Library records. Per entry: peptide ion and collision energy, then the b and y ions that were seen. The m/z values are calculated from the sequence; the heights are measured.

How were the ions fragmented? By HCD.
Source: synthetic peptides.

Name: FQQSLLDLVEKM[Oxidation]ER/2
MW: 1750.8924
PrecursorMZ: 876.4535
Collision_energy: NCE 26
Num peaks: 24
175.119 17 y1+
276.134 86 b2+
304.162 8 y2+
404.193 41 b3+
451.197 18 y3+
491.225 25 b4+
579.292 40 y4+
604.309 28 b5+
674.861 20 y11++
708.334 56 y5+
717.393 19 b6+
738.890 99 y12++
802.919 26 y13++
807.403 45 y6+
832.420 38 b7+
920.487 71 y7+
945.504 15 b8+
1035.514 100 y8+
1044.572 11 b9+
1148.598 97 y9+
1173.615 10 b10+
1261.682 25 y10+
1348.714 46 y11+
1476.773 32 y12+

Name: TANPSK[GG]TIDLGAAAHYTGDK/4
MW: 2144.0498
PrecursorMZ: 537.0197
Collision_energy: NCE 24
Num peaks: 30
147.113 8 y1+
173.092 33 b2+
287.135 13 b3+
357.182 4 b6++
360.669 3 y6++
407.706 3 b7++
420.209 3 y4+
431.706 5 y8++
464.248 5 b8++
467.225 7 y9++
495.736 43 y10++
521.762 5 b9++
552.278 24 y11++
583.272 7 y5+
587.964 8 y16+++
609.791 81 y12++
620.315 100 y17+++
642.333 5 b12++
658.329 62 y18+++
666.333 26 y13++
682.008 4 y19+++
716.857 29 y14++
720.331 10 y6+
791.368 9 y7+
814.405 10 b7+
837.926 4 y15++
862.405 6 y8+
881.442 7 y16++
990.464 8 y10+
1042.516 5 b9+

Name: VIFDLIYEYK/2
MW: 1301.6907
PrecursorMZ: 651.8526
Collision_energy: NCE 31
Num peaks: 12
147.113 6 y1+
213.160 43 b2+
310.176 21 y2+
439.219 14 y3+
475.255 7 b4+
588.339 3 b5+
602.282 38 y4+
715.366 20 y5+
828.450 21 y6+
943.477 29 y7+
1090.546 100 y8+
1203.630 7 y9+

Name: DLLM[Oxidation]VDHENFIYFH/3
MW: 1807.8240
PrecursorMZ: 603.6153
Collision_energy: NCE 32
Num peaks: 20
156.077 100 y1+
229.118 52 b2+
303.145 36 y2+
342.202 8 b3+
466.208 28 y3+
489.238 3 b4+
553.756 11 y8++
579.293 10 y4+
611.270 10 y9++
660.804 19 y10++
703.333 2 b6+
726.361 5 y5+
734.322 28 y11++
790.864 25 y12++
840.404 6 y6+
969.435 6 b8+
1083.478 2 b9+
1106.505 3 y8+
1221.532 3 y9+
1230.546 2 b10+

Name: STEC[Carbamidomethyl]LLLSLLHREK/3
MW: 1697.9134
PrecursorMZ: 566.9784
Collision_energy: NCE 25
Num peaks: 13
189.087 23 b2+
318.130 2 b3+
432.257 2 y3+
441.761 5 y7++
498.303 11 y8++
554.846 13 y9++
569.315 3 y4+
611.388 17 y10++
682.399 4 y5+
691.403 43 y11++
755.924 100 y12++
806.448 6 y13++
882.516 2 y7+

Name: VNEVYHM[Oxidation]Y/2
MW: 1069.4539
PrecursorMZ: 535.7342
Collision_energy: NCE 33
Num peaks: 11
182.081 100 y1+
214.119 85 b2+
329.117 36 y2+
343.161 60 b3+
442.230 5 b4+
466.175 93 y3+
629.239 92 y4+
728.307 52 y5+
857.350 47 y6+
889.387 5 b7+
971.393 54 y7+

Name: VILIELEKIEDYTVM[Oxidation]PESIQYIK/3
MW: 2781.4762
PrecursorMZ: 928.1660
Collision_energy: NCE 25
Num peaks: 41
147.113 6 y1+
213.160 13 b2+
260.197 3 y2+
326.244 12 b3+
423.260 5 y3+
439.328 4 b4+
489.269 19 y8++
551.319 4 y4+
562.786 28 y9++
568.370 5 b5+
612.321 4 y10++
648.376 4 b11++
662.844 2 y11++
664.403 2 y5+
681.455 5 b6+
729.908 3 b12++
744.376 1 y12++
751.435 6 y6+
780.432 12 b13++
810.497 6 b7+
829.966 1 b14++
880.477 4 y7+
903.484 4 b15++
938.592 3 b8+
977.530 100 y8+
1051.522 3 y17++
1051.676 7 b9+
1108.064 4 y18++
1124.566 42 y9+
1172.585 6 y19++
1180.719 7 b10+
1223.634 8 y10+
1229.127 5 y20++
1262.151 1 b21++
1285.669 7 y21++
1295.746 9 b11+
1324.682 3 y11+
1458.809 7 b12+
1559.857 6 b13+
1658.925 3 b14+
1805.961 4 b15+

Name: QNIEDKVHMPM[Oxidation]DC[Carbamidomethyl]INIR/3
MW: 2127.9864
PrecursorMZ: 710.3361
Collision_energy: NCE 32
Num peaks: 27
175.119 29 y1+
243.109 29 b2+
288.203 6 y2+
338.184 7 y5++
356.193 8 b3+
402.246 9 y3+
469.215 4 y7++
482.746 2 b8++
515.330 8 y4+
517.742 100 y8++
583.262 17 y9++
651.791 17 y10++
675.361 34 y5+
701.325 9 y11++
765.373 11 y12++
790.388 27 y6+
822.886 15 y13++
887.408 18 y14++
937.423 11 y7+
943.950 24 y15++
964.485 4 b8+
1000.971 6 y16++
1034.476 72 y8+
1095.525 4 b9+
1165.516 14 y9+
1302.575 7 y10+
1401.644 2 y11+

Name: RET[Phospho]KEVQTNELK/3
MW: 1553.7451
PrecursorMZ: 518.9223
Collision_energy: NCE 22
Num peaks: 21
147.113 23 y1+
260.197 83 y2+
286.151 14 b2+
362.655 12 b5++
366.698 5 y6++
412.189 27 b6++
416.232 9 y7++
467.165 6 b3+
476.218 18 b7++
503.282 4 y4+
526.742 5 b8++
544.801 17 y9++
595.260 5 b4+
604.330 33 y5+
635.308 4 y10++
648.285 100 b10++
704.827 22 b11++
724.303 4 b5+
732.389 32 y6+
823.371 5 b6+
831.457 14 y7+

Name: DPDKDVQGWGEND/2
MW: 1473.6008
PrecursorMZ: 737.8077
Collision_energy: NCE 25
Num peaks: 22
134.045 6 y1+
213.087 5 b2+
248.088 86 y2+
328.114 7 b3+
377.130 8 y3+
434.152 54 y4+
456.209 13 b4+
521.235 9 b9++
549.746 7 b10++
571.236 8 b5+
614.267 22 b11++
620.231 8 y5+
670.304 52 b6+
671.289 34 b12++
677.253 42 y6+
680.294 11 y12++
798.363 77 b7+
805.311 19 y7+
855.384 20 b8+
1041.464 100 b9+
1098.485 15 b10+
1227.528 31 b11+

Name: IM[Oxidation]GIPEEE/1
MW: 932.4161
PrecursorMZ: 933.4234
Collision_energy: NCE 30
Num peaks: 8
148.060 4 y1+
261.127 23 b2+
277.103 8 y2+
318.148 48 b3+
406.146 3 y3+
431.232 14 b4+
503.198 100 y4+
616.282 2 y5+